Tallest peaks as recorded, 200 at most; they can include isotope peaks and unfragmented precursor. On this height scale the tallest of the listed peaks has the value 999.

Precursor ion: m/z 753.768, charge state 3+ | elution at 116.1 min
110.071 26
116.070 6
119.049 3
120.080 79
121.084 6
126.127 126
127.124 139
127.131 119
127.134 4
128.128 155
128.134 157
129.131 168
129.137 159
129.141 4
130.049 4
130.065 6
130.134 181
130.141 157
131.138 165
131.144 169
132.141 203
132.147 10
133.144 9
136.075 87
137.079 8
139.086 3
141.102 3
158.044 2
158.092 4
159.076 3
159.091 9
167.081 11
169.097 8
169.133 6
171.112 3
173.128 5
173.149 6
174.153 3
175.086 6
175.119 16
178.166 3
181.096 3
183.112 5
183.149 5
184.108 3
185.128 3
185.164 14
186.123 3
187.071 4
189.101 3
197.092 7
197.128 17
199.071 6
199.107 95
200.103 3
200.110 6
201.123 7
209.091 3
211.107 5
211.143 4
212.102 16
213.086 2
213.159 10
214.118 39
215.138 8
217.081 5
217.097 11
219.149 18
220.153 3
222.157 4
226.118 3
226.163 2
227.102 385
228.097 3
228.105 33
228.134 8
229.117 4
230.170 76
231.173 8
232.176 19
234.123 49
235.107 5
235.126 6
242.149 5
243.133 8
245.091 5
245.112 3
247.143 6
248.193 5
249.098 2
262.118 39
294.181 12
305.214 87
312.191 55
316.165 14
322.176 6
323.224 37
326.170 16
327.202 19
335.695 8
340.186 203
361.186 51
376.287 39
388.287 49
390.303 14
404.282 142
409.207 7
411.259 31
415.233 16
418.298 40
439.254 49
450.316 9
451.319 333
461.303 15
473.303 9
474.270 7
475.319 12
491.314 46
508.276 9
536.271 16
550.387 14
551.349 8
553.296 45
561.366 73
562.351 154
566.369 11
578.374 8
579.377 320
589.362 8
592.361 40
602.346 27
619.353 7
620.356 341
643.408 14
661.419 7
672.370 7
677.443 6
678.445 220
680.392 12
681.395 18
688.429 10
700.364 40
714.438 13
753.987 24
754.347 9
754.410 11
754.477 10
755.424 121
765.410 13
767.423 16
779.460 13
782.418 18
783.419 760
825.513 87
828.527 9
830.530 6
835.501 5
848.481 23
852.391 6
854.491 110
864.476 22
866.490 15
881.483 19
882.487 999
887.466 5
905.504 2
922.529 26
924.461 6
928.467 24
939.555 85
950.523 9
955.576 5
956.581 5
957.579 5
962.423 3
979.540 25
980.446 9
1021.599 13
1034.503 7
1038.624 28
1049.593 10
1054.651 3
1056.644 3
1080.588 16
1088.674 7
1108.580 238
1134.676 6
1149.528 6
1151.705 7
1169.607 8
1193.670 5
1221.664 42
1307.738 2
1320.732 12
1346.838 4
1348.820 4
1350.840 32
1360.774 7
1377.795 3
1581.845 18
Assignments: 451.32 y1, 226.16 y1++, 579.38 y2, 678.45 y3, 825.51 y4, 939.56 y5, 1038.62 y6, 1151.71 y7, 1377.80 y9, 404.28 b1, 491.31 b2, 620.36 b3, 783.42 b4, 882.49 b5, 979.54 b6, 1108.58 b7, 1221.66 b8, 1320.73 b9, 1581.85 b11, 561.37 y2-H2O, 562.35 y2-NH3, 661.42 y3-NH3, 922.53 y5-NH3, 1021.60 y6-NH3, 1134.68 y7-NH3, 1360.77 y9-NH3, 473.30 b2-H2O, 602.35 b3-H2O, 765.41 b4-H2O, 864.48 b5-H2O, 376.29 a1, 592.36 a3, 755.42 a4, 854.49 a5, 1080.59 a7, 1193.67 a8, 169.13 VP-CO internal, 185.16 IV-CO internal, 186.12 VN-CO internal, 197.13 VP internal, 199.07 SE-H2O internal, 199.11 PE-CO internal, 209.09 PE-H2O internal, 213.16 IV internal, 214.12 VN internal, 215.14 EI-CO internal, 217.08 SE internal, 219.15 FV-CO internal, 227.10 PE internal, 228.13 VQ internal, 234.12 NF-CO internal, 243.13 EI internal, 247.14 FV internal, 262.12 NF internal, 322.18 PEI-H2O internal, 326.17 VPE internal, 327.20 IVN internal, 340.19 PEI internal, 361.19 VNF internal, 439.25 VPEI internal, 474.27 IVNF internal, 553.30 PEIVN internal, 700.36 PEIVNF internal, 120.08 immonium F, 136.08 immonium Y, 305.21 intact tag, 126.13 reporter, 127.12 reporter, 127.13 reporter, 127.13 reporter, 128.13 reporter, 128.13 reporter, 129.13 reporter, 129.14 reporter, 129.14 reporter, 130.13 reporter, 130.14 reporter, 131.14 reporter, 131.14 reporter, 132.14 reporter, 132.15 reporter, 133.14 reporter, 121.08 immonium F isotope, 137.08 immonium Y isotope, 200.11 PE-CO internal isotope, 220.15 FV-CO internal isotope, 228.11 PE internal isotope, 235.13 NF-CO internal isotope
Putative peptide: [TMTpro]-VSEYVPEIVNFVQK[TMTpro]
ID confidence: confident
Modifications: a TMTpro tag on the N-terminus and a TMTpro tag on K14
Theoretical neutral mass: 2258.2808 Da
Explained intensity: 87%
Bond coverage: 13 of 13
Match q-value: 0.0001
Protein: Cysteine--tRNA ligase, cytoplasmic (Cars1, Q9ER72)
Location: 324-337
Species: Mus musculus
Measured neutral mass: 2258.282 Da

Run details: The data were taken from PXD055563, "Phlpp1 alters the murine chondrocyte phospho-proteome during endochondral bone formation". Derived from Mus musculus. Conditions of this sample: material: chondrocytes; extract: total protein (unenriched); fraction: 11. The digestion used trypsin. Measured on Orbitrap Fusion Lumos.